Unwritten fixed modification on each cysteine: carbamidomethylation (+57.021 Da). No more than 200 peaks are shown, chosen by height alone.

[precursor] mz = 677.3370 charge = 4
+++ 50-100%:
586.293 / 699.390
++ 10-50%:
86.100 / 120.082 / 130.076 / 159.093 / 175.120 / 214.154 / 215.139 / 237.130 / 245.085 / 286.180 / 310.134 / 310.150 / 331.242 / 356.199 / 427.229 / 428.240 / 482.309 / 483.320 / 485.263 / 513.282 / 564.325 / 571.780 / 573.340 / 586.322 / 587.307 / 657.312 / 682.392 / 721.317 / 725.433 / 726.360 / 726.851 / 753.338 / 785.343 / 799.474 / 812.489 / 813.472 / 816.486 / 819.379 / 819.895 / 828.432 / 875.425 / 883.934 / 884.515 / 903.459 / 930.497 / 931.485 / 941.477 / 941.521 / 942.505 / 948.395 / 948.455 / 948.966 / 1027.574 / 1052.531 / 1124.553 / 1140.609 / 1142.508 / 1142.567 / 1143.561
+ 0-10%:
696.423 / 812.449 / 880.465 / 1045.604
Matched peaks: 86.100 immonium L/I, 120.082 immonium F, 159.093 immonium W, 175.120 y1, 485.263 y3, 564.325 b5, 571.780 b10++, 586.293 y4, 699.390 y5, 726.360 b13++, 819.379 b14++, 941.521 y7, 1052.531 y8-NH3, 1124.553 b10-H2O, 1142.567 b10, 1143.561 b10 isotope
Candidate: [Gln->pyro-Glu]-QKPNLGKYDDPPDWQEILTYFR (probable)
PTMs: cyclisation to pyroglutamate on the N-terminus | Chemical formula: C126H180N30O37 | Monoisotopic mass: 2705.3126 Da | Error: +2.3 ppm | Protein match: ATP-binding cassette sub-family E member 1 (ABCE1, P61221) | Order not fixed by the main ion series: Q1-L5, G6-D10, P11-D13, E16-I17, Y20-F21

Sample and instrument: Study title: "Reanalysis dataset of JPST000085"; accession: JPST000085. Sampled organism(s): Homo sapiens. Sample details: strain: 585A1 induced pluripotent stem cell line; material: cells. Proteins were cut into peptides with trypsin. The peptides were measured on TripleTOF 5600.